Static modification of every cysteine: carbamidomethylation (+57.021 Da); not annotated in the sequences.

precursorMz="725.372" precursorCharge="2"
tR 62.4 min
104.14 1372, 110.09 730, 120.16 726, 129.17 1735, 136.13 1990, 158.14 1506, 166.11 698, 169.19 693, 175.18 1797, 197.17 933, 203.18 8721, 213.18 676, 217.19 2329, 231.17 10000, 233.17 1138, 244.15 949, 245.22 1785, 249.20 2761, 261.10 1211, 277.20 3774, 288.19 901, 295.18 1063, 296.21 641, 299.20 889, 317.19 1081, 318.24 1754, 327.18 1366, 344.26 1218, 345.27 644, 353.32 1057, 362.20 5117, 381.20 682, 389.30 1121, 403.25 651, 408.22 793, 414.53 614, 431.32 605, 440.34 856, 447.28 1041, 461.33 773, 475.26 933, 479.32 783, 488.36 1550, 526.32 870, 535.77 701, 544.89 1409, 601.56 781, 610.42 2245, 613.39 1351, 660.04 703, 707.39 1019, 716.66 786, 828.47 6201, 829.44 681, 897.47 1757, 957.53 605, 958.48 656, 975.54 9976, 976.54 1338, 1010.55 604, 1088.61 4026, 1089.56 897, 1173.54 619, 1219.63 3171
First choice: MVMLFTNSHTIR 0.99
Theoretical neutral mass: 1448.7268 Da
Explained intensity: 63%
Bond coverage: 10 of 11
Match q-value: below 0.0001
Observed mass: 1448.729 Da
Order not shown by the fragments: T6-N7
Fragment annotation:
104.14 1372 [?], 110.09 730 [imm(H)], 120.16 726 [imm(F)], 129.17 1735 [?], 136.13 1990 [?], 158.14 1506 [y1-NH3], 166.11 698 [?], 169.19 693 [?], 175.18 1797 [y1], 197.17 933 [?], 203.18 8721 [a2], 213.18 676 [b2-H2O], 217.19 2329 [?], 231.17 10000 [b2], 233.17 1138 [?], 244.15 949 [?], 245.22 1785 [?], 249.20 2761 [?], 261.10 1211 [?], 277.20 3774 [?], 288.19 901 [y2], 295.18 1063 [?], 296.21 641 [?], 299.20 889 [?], 317.19 1081 [?], 318.24 1754 [?], 327.18 1366 [?], 344.26 1218 [b3-H2O], 345.27 644 [?], 353.32 1057 [?], 362.20 5117 [b3], 381.20 682 [?], 389.30 1121 [y3], 403.25 651 [?], 408.22 793 [?], 414.53 614 [?], 431.32 605 [?], 440.34 856 [?], 447.28 1041 [a4], 461.33 773 [?], 475.26 933 [b4], 479.32 783 [y8-H2O(2+)], 488.36 1550 [y8(2+)], 526.32 870 [y4], 535.77 701 [?], 544.89 1409 [y9(2+)], 601.56 781 [?], 610.42 2245 [y10(2+)], 613.39 1351 [y5], 660.04 703 [y11(2+)], 707.39 1019 [?], 716.66 786 [?], 828.47 6201 [y7], 829.44 681 [y7 M+1], 897.47 1757 [?], 957.53 605 [y8-H2O], 958.48 656 [y8-NH3], 975.54 9976 [y8], 976.54 1338 [y8 M+1], 1010.55 604 [?], 1088.61 4026 [y9], 1089.56 897 [y9 M+1], 1173.54 619 [?], 1219.63 3171 [y10]

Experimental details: The sample is from Salmonella phage SPN3US. Recorded for this sample: material: cells; medium: M9CA medium with glucose. Enzyme used for proteolysis: trypsin. The instrument in this experiment was Orbitrap Fusion Lumos. Expect fragment mass errors of up to 0.5 m/z.